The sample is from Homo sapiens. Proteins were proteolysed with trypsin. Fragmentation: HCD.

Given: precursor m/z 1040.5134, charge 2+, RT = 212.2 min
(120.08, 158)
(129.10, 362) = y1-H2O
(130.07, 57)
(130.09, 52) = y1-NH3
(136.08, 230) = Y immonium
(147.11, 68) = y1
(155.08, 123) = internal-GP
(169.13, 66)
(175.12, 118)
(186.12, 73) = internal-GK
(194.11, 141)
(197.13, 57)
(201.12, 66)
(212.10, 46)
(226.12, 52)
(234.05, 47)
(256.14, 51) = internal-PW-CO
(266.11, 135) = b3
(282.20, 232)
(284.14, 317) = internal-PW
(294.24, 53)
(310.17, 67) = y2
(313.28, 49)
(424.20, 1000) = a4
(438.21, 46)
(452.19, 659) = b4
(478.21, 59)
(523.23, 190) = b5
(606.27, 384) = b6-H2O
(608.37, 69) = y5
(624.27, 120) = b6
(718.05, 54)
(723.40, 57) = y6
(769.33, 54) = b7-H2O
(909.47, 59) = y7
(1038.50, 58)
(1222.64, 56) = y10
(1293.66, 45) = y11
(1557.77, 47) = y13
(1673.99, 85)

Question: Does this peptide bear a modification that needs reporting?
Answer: Affirmative: cyclisation to pyroglutamate on the N-terminus.

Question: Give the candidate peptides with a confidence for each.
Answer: (pyro)-QGPWATYAAIEWDGKIYK
Estimated probability: 0.99

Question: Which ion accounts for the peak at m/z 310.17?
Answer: The annotation at m/z 310.17 is y2, which stands for the last 2 residues (YK), charge 1+.